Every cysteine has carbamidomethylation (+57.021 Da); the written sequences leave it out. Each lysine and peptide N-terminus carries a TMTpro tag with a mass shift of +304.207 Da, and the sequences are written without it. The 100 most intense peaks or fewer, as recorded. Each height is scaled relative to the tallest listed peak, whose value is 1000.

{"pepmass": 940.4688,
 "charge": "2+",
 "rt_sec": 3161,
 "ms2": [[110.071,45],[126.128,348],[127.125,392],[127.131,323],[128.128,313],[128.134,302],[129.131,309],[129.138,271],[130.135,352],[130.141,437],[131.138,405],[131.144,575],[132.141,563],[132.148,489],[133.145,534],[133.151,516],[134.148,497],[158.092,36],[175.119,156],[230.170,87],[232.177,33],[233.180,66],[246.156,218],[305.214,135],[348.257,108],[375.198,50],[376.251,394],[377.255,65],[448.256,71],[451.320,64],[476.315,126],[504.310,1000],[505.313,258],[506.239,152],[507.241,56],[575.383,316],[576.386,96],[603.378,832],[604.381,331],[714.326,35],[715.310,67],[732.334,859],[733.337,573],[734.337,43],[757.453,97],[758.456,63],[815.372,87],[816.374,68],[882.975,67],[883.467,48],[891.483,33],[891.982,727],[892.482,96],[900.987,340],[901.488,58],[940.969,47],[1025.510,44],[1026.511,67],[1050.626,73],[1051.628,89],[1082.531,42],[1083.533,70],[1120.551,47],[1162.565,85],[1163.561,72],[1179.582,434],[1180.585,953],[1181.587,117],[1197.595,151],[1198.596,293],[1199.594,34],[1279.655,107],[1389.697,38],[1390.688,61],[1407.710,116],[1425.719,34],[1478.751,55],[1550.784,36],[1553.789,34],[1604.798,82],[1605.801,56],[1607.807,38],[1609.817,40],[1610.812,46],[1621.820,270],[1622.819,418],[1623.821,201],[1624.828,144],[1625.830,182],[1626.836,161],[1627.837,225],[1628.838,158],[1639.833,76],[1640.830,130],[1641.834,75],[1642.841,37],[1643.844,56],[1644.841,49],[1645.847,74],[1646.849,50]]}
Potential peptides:
1. AQVPGPLT[+79.9663]PEMEAR (prob. 0.99)
Modifications: phosphorylation on T8 | Molecular formula: C72[13C]7H132N19[15N]2O27PS | Error: -0.3 ppm | Source protein: tRNA endonuclease ANKZF1 (ANKZF1, Q9H8Y5) | Protein positions: 600-613 | Taxon: Homo sapiens | Measured neutral mass: 1878.923 Da
Fragment ions: {"126.128": "reporter ion", "127.125": "reporter ion", "127.131": "reporter ion", "128.128": "reporter ion", "128.134": "reporter ion", "129.131": "reporter ion", "129.138": "reporter ion", "130.135": "reporter ion", "130.141": "reporter ion", "131.138": "reporter ion", "131.144": "reporter ion", "132.141": "reporter ion", "132.148": "reporter ion", "133.145": "reporter ion", "133.151": "reporter ion", "134.148": "reporter ion", "158.092": "y1-NH3", "175.119": "y1", "246.156": "y2", "305.214": "intact tag", "348.257": "a1", "375.198": "y3", "376.251": "b1", "377.255": "b1 M+1", "476.315": "a2", "504.310": "b2", "505.313": "b2 M+1", "506.239": "y4", "507.241": "y4 M+1", "575.383": "a3", "576.386": "a3 M+1", "603.378": "b3", "604.381": "b3 M+1", "714.326": "y6-H2O", "715.310": "y6-NH3", "732.334": "y6", "733.337": "y6 M+1", "734.337": "y6 M+2", "757.453": "b5", "758.456": "b5 M+1", "815.372": "y7-H3PO4", "816.374": "y7-H3PO4 M+1", "891.483": "prec-H3PO4(2+)", "1025.510": "y9-H3PO4", "1050.626": "b8-H3PO4", "1051.628": "b8-H3PO4 M+1", "1082.531": "y10-H3PO4", "1179.582": "y11-H3PO4"}

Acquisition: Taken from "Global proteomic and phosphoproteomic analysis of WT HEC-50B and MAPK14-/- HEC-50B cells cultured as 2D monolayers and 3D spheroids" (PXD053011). The sample originates from Homo sapiens. The sample: strain: HEC-50B; material: cells; time: 12 days culture; extract: phosphopeptides (Fe-NTA enrichment); mixed conditions: wild type and MAPK14 knockout, 2D monolayer and 3D spheroid; fraction: 2. The proteins were cleaved with trypsin. Tandem mass spectra were obtained on Orbitrap Exploris 480 by means of HCD fragmentation.